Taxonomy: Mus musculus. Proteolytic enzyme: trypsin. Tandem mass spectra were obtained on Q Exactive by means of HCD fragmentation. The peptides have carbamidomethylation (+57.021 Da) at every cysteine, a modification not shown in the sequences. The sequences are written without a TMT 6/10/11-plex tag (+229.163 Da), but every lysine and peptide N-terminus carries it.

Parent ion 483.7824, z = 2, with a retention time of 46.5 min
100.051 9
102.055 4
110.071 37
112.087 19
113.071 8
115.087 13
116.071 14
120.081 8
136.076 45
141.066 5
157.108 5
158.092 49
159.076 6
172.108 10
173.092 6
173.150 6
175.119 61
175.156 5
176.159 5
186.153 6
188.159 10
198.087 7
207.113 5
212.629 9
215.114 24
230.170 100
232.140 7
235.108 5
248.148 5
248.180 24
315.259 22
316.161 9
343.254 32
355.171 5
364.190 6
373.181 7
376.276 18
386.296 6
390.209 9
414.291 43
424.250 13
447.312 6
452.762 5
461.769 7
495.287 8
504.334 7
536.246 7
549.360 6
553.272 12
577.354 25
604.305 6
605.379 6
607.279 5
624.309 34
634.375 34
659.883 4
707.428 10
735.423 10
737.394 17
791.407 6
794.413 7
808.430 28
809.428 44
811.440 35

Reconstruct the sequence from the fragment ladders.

Precursor m/z 483.7824, charge 2+, neutral mass 965.550 Da.

y series, C-terminal residue first, counted from water plus a proton (19.018):
y1 175.119: +156.101 = R
y2 232.140: +57.021 = G
y4 390.209: +158.069 = maybe A + S, or G + T; order not shown
y5 553.272: +163.063 = Y
y6 624.309: +71.037 = A
How far from the last y ion to MH+? 342.25 = L/I with the terminal +229.16

b series (read from the N-terminus; start 1.007, a proton):
b1 343.254: +342.247 = L/I with the terminal +229.16
b2 414.291: +71.037 = A
b3 577.354: +163.063 = Y
b4 634.375: +57.021 = G
b5 735.423: +101.048 = T
Whole peptide (MH+, less water) minus the last b ion: 213.12 = maybe G + R, or N + V; order not shown

Answer: the peptide is LAYGTGR, with calculated mass 965.550 Da. The ladders do not distinguish L from I.

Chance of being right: 99%
Peak assignments: 112.087: R-NH3 immonium, 136.076: Y immonium, 141.066: int(GT-H2O), 157.108: y1-H2O, 158.092: y1-NH3, 159.076: int(GT), 175.119: y1, 207.113: int(AY-CO), 215.114: y2-NH3, 230.170: whole tag, 232.140: y2, 235.108: int(AY), 315.259: a1, 316.161: y3-NH3, 343.254: b1, 373.181: y4-NH3, 386.296: a2, 390.209: y4, 414.291: b2, 536.246: y5-NH3, 549.360: a3, 553.272: y5, 577.354: b3, 607.279: y6-NH3, 624.309: y6, 634.375: b4, 707.428: a5, 735.423: b5